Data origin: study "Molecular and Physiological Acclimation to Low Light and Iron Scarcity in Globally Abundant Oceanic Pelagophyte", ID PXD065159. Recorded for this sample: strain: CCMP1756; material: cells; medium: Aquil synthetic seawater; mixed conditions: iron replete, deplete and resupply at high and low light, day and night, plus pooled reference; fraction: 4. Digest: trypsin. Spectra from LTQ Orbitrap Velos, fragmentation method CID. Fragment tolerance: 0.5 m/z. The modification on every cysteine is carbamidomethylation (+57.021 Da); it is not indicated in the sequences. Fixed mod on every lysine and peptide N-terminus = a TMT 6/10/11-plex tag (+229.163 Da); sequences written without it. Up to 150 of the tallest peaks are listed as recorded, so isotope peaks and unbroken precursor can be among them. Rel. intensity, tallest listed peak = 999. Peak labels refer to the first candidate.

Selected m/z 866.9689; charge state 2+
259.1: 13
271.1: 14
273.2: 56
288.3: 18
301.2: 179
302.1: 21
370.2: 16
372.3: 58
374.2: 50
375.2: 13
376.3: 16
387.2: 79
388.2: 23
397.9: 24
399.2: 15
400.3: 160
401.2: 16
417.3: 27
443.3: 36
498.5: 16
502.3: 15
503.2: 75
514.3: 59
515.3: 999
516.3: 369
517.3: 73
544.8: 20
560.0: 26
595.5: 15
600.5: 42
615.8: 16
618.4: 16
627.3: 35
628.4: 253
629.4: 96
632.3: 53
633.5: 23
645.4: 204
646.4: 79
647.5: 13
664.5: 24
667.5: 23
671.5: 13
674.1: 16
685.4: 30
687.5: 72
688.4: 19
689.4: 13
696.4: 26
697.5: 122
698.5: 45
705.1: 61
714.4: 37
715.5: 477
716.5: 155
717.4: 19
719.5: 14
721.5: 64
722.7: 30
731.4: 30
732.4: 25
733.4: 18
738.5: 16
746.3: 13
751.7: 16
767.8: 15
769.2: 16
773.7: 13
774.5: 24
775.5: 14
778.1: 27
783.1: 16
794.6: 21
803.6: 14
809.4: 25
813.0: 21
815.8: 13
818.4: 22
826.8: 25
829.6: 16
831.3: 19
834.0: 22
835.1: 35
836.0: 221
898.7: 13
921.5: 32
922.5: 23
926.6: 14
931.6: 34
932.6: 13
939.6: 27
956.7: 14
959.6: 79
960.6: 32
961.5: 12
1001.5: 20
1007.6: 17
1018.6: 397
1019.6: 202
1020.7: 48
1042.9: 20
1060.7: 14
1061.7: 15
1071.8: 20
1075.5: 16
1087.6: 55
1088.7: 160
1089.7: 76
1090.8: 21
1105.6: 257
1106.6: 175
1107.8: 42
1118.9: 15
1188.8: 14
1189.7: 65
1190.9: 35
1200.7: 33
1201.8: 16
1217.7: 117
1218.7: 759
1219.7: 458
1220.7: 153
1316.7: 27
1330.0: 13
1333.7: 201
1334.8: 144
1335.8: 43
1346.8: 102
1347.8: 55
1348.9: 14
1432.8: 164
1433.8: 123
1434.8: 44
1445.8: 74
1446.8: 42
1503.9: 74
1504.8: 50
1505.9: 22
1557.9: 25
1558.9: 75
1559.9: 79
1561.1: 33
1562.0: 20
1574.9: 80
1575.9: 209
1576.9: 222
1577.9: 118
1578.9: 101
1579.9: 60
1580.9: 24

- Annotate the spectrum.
  y5	645.4
y6	774.5
y7	921.5
y8	1018.6
y9	1105.6
y10	1218.7
y11	1333.7
y11++	667.5
y12	1432.8
b1	301.2
b2	400.3
b3	515.3
b4	628.4
b5	715.5
b7	959.6
b8	1088.7
b9	1217.7
b10	1346.8
b11	1445.8
b12	1558.9
y5-H2O	627.3
y8-NH3	1001.5
y9-H2O	1087.6
y11-NH3	1316.7
b5-H2O	697.5
b6-H2O	794.6
a2	372.3
a4	600.5
a5	687.5
a7	931.6
a9	1189.7
b2 M+1	401.2
b4 M+1	629.4
y5 M+1	646.4
b5 M+1	716.5
y6 M+1	775.5
y7 M+1	922.5
b7 M+1	960.6
y8 M+1	1019.6
b8 M+1	1089.7
y9 M+1	1106.6
y10 M+1	1219.7
y11 M+1	1334.8
b10 M+1	1347.8
y12 M+1	1433.8
b11 M+1	1446.8
b12 M+1	1559.9

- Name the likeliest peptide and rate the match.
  {"AVDLSPFEEEVIR": 0.99}

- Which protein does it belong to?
  NIF system FeS cluster assembly NifU C-terminal domain-containing protein (PECAL_1P27180, A0A8J2S7I7), residues 41 to 53.

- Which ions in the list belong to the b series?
  b1, b2, b3, b4, b5, b7, b8, b9, b10, b11 and b12.